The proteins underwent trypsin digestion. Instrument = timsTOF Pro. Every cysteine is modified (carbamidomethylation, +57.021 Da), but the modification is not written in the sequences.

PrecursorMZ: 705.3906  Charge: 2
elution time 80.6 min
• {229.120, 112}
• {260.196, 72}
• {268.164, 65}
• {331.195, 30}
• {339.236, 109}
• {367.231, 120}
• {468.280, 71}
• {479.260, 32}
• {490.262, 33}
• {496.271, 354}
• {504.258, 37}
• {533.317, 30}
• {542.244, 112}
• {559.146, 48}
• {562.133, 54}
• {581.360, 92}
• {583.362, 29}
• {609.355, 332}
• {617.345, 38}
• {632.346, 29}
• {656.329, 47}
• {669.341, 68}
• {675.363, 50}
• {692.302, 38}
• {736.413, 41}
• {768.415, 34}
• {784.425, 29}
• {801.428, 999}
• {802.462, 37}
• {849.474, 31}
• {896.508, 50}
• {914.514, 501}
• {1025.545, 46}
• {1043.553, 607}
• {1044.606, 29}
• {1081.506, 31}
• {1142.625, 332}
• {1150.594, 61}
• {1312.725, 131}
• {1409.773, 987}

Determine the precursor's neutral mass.
Neutral mass = 2 × (m/z − 1.00728) = 1408.767 Da.

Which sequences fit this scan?
  PGIVELPSLEDLK (99%)

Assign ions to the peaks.
801.43 is y7, 1409.77 is precursor, 1043.55 is y9, 914.51 is y8, 496.27 is b5, 609.36 is b6, 1142.63 is y10, 1312.73 is y12, 367.23 is b4, 542.24 is int PSLED, 339.24 is a4, 581.36 is a6, 260.20 is y2, 468.28 is a5, 268.16 is b3, 1150.59 is b11, 896.51 is y8-H2O, 1025.55 is y9-H2O, 617.35 is y5, 504.26 is y4